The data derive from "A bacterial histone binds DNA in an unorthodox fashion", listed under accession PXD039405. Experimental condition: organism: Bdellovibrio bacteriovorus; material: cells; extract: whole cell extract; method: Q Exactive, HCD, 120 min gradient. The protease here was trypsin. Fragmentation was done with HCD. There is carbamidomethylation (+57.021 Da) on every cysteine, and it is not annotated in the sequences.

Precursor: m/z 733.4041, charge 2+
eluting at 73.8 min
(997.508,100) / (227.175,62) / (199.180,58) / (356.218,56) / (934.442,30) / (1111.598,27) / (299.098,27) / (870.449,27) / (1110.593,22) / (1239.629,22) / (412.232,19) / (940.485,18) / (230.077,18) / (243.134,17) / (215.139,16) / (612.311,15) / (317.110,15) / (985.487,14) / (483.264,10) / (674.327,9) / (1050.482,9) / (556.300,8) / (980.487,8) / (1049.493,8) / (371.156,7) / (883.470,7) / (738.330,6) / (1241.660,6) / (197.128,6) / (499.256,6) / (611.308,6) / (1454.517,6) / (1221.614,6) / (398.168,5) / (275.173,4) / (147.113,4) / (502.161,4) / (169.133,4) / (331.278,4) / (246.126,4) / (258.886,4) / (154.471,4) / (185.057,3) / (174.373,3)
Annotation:
147.113 y1
197.128 internal-TL-H2O
199.180 a2
215.139 internal-TL
227.175 b2
243.134 internal-LE
275.173 y2
356.218 b3
412.232 y3
483.264 y4
499.256 y10++
611.308 y12-H2O++
612.311 y5
883.470 y8
940.485 y9
980.487 y10-NH3
997.508 y10
1110.593 y11
1111.598 y11 iso1
1221.614 y12-H2O
1239.629 y12
Possible identities:
1. LLEIGGGTLEAHQK, probability 70%
2. LLEIGGGTIEAHQK, probability 25%
These differ only by I and L, which have the same mass.